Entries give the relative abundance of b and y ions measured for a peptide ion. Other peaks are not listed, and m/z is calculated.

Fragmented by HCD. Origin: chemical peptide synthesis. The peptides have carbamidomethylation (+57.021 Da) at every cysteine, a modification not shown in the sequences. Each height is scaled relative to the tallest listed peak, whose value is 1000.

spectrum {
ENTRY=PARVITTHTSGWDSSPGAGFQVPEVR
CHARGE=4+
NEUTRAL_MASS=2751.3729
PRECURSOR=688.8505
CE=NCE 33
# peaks
169.10;107 (b2+)
175.12;129 (y1+)
250.65;205 (y4++)
274.19;211 (y2+)
438.76;38 (b8++)
489.28;77 (b9++)
500.28;1000 (y4+)
561.31;85 (b11++)
565.28;58 (b16+++)
578.81;246 (y11++)
599.35;417 (y5+)
622.33;33 (y12++)
626.97;51 (b19+++)
638.40;46 (b6+)
654.35;88 (b12++)
711.86;368 (b13++)
723.35;64 (y14++)
727.41;440 (y6+)
739.45;47 (b7+)
755.38;188 (b14++)
798.89;249 (b15++)
874.48;146 (y7+)
875.93;195 (b17++)
911.45;147 (b18++)
931.50;271 (y8+)
939.96;274 (b19++)
1059.56;104 (y10+)
1077.52;76 (b21++)
1156.61;52 (y11+)
}

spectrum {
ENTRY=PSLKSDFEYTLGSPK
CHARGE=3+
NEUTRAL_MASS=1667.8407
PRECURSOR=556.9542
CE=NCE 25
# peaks
147.11;96 (y1+)
185.09;106 (b2+)
244.17;247 (y2+)
251.16;57 (y5++)
298.18;44 (b3+)
301.68;134 (y6++)
314.67;163 (b6++)
331.20;106 (y3+)
383.21;274 (y7++)
388.22;642 (y4+)
426.27;51 (b4+)
452.72;734 (b8++)
501.30;603 (y5+)
521.27;67 (y9++)
534.26;479 (b9++)
584.78;293 (b10++)
602.35;1000 (y6+)
628.33;158 (b6+)
641.32;112 (b11++)
669.83;50 (b12++)
686.34;148 (y12++)
742.89;196 (y13++)
761.87;43 (b14++)
765.41;700 (y7+)
775.40;112 (b7+)
786.40;478 (y14++)
894.46;186 (y8+)
904.44;457 (b8+)
1041.53;49 (y9+)
1067.50;100 (b9+)
1168.55;49 (b10+)
}

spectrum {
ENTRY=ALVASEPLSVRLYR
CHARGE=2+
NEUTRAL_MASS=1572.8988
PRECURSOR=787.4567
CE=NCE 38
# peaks
175.12;385 (y1+)
185.13;1000 (b2+)
284.20;513 (b3+)
338.18;57 (y2+)
355.23;101 (b4+)
442.27;28 (b5+)
451.27;107 (y3+)
453.78;10 (y7++)
502.31;780 (y8++)
566.83;66 (y9++)
571.31;19 (b6+)
607.37;24 (y4+)
610.34;79 (y10++)
645.86;144 (y11++)
695.40;198 (y12++)
706.44;27 (y5+)
751.94;62 (y13++)
793.47;41 (y6+)
906.55;26 (y7+)
1003.60;317 (y8+)
1123.65;41 (b11+)
1132.65;43 (y9+)
1219.68;120 (y10+)
1236.73;18 (b12+)
1290.72;125 (y11+)
1389.78;35 (y12+)
1399.79;42 (b13+)
}

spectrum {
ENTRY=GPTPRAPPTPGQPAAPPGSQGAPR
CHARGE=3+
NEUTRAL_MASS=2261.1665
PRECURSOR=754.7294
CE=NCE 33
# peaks
155.08;64 (b2+)
172.11;91 (y3++)
175.12;26 (y1+)
255.15;48 (b5++)
256.13;22 (b3+)
272.17;31 (y2+)
385.20;111 (y8++)
387.72;20 (b8++)
400.23;34 (y4+)
433.73;785 (y9++)
438.24;20 (b9++)
469.25;48 (y10++)
509.28;26 (b5+)
515.28;46 (b11++)
553.29;123 (y12++)
579.31;94 (b12++)
580.32;46 (b6+)
627.83;60 (b13++)
663.35;83 (b14++)
672.34;45 (y7+)
698.87;30 (b15++)
769.40;272 (y8+)
866.45;1000 (y9+)
875.47;416 (b9+)
937.48;215 (y10+)
1008.52;101 (y11+)
1029.55;86 (b11+)
1105.57;595 (y12+)
1157.61;375 (b12+)
1290.65;25 (y14+)
1325.70;20 (b14+)
1396.73;98 (b15+)
}

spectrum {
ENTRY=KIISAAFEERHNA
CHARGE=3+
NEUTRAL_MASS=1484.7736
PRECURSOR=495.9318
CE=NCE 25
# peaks
204.10;116 (y2+)
242.19;116 (b2+)
249.13;51 (y4++)
313.65;128 (y5++)
341.16;27 (y3+)
355.27;40 (b3+)
378.18;36 (y6++)
451.71;124 (y7++)
487.23;80 (y8++)
497.26;51 (y4+)
522.75;100 (y9++)
566.26;354 (y10++)
573.32;17 (b10++)
622.80;1000 (y11++)
641.85;163 (b11++)
679.35;520 (y12++)
698.87;16 (b12++)
731.45;16 (b7+)
755.34;75 (y6+)
860.49;18 (b8+)
902.41;51 (y7+)
973.45;21 (y8+)
1044.49;13 (y9+)
1131.52;15 (y10+)
}

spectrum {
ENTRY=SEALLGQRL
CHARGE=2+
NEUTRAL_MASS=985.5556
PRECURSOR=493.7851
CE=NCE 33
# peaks
132.10;5 (y1+)
217.08;867 (b2+)
288.12;867 (b3+)
293.69;22 (y5++)
350.23;6 (y6++)
385.75;1 (y7++)
401.20;120 (b4+)
416.26;55 (y3+)
428.24;2 (b8++)
450.27;2 (y8++)
473.28;1000 (y4+)
514.29;8 (b5+)
586.37;839 (y5+)
699.45;293 (y6+)
770.49;460 (y7+)
855.47;3 (b8+)
899.53;6 (y8+)
}

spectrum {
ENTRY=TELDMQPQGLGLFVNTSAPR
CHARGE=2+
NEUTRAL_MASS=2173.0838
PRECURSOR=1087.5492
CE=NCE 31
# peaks
175.12;53 (y1+)
231.10;148 (b2+)
272.17;91 (y2+)
459.21;124 (b4+)
590.25;49 (b5+)
645.33;72 (y6+)
680.37;50 (y13++)
728.90;136 (y14++)
891.47;103 (y8+)
1061.57;280 (y10+)
1174.66;59 (y11+)
1231.68;150 (y12+)
1359.74;57 (y13+)
1456.79;1000 (y14+)
}

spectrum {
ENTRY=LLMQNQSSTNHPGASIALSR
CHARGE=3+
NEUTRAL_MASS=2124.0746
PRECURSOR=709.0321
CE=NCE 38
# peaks
175.12;59 (y1+)
227.18;242 (b2+)
262.15;39 (y2+)
358.22;16 (b3+)
375.24;43 (y3+)
436.25;58 (y9++)
446.27;77 (y4+)
504.78;31 (y10++)
559.36;31 (y5+)
612.33;8 (y12++)
646.39;73 (y6+)
655.84;37 (y13++)
699.36;59 (y14++)
717.43;46 (y7+)
763.39;18 (y15++)
774.45;143 (y8+)
820.41;56 (y16++)
871.50;1000 (y9+)
875.93;60 (b17++)
884.44;17 (y17++)
949.96;19 (y18++)
1008.56;97 (y10+)
1122.60;56 (y11+)
1223.65;41 (y12+)
1310.68;34 (y13+)
1397.71;45 (y14+)
}

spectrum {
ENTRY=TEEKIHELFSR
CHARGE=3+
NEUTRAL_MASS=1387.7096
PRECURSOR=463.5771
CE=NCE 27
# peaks
175.12;84 (y1+)
205.11;36 (y3++)
231.10;380 (b2+)
262.15;64 (y2+)
326.18;42 (y5++)
369.69;68 (b6++)
394.71;189 (y6++)
409.22;325 (y3+)
434.21;156 (b7++)
451.25;103 (y7++)
490.76;84 (b8++)
515.30;206 (y8++)
522.30;300 (y4+)
564.29;54 (b9++)
579.82;1000 (y9++)
644.34;330 (y10++)
651.35;287 (y5+)
738.38;47 (b6+)
788.40;178 (y6+)
901.49;76 (y7+)
}

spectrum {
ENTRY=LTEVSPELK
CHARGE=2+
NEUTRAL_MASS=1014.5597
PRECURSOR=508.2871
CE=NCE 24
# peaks
147.11;30 (y1+)
215.14;496 (b2+)
243.65;8 (y4++)
260.20;65 (y2+)
287.17;24 (y5++)
336.70;2 (y6++)
344.18;101 (b3+)
389.24;8 (y3+)
401.22;21 (y7++)
443.25;49 (b4+)
451.75;166 (y8++)
486.29;160 (y4+)
530.28;20 (b5+)
573.32;348 (y5+)
627.33;2 (b6+)
672.39;402 (y6+)
756.38;13 (b7+)
801.44;1000 (y7+)
869.46;7 (b8+)
902.48;307 (y8+)
}